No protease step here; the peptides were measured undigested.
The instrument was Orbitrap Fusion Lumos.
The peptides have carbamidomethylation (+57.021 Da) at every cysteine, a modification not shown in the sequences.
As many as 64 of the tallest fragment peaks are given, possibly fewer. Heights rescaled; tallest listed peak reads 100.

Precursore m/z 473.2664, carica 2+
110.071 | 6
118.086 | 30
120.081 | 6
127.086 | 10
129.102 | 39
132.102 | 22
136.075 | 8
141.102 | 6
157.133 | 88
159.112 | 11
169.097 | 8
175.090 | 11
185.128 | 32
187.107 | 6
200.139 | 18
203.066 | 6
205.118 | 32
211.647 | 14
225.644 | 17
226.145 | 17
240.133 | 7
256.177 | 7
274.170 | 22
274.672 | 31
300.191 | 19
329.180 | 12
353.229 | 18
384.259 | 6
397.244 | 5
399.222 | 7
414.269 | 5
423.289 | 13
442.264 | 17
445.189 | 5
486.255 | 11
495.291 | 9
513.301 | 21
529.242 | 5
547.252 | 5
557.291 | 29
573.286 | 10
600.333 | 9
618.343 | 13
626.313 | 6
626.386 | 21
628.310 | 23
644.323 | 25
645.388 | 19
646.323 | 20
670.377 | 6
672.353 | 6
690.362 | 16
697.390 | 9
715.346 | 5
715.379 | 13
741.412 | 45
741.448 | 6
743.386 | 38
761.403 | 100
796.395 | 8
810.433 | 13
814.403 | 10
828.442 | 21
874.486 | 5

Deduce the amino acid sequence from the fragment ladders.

The uncharged mass of the precursor at m/z 473.2664 (2+) is 944.518 Da.

Starting from water plus a proton (19.018), the y series reads from the C-terminus:
y1 118.086: +99.068 = V
y2 205.118: +87.032 = S
y 690.362: +485.244 = residues not identified by this step
y 761.403: +71.041 = A
y 874.486: +113.083 = L/I
Subtracting the last y ion from MH+: 71.04 = A

Here is the b series, read from the N-terminus and starting from a proton (1.007):
b2 185.128: +184.121 = perhaps A + L/I (order unknown)
b4 384.259: +199.131 = perhaps A + K (order unknown)
b5 513.301: +129.042 = E
b6 626.386: +113.085 = L/I
b7 741.412: +115.026 = D
b8 828.442: +87.030 = S
Subtract the last b ion from the whole peptide (MH+, less water): 99.07 = V

The complement of y 690.362 lies 128.09 from b 384.259: K

Match: ALAKEIDSV, calculated mass 944.518 Da. The mass differences alone cannot distinguish L from I.

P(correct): 99%
Annotation: y7 (761.403); a2 (157.133); b7 (741.412); y7-H2O (743.386); y2 (205.118); b2 (185.128); y1 (118.086); b6 (626.386); b5 (513.301); b8 (828.442); int AK (200.139); int LAKE (442.264); y6 (690.362); b8-H2O (810.433); int AKE (329.180); int KEID (486.255); b5-H2O (495.291); int DS (203.066); y2-H2O (187.107); b4 (384.259); y6-H2O (672.353); int EIDS (445.189); y8 (874.486)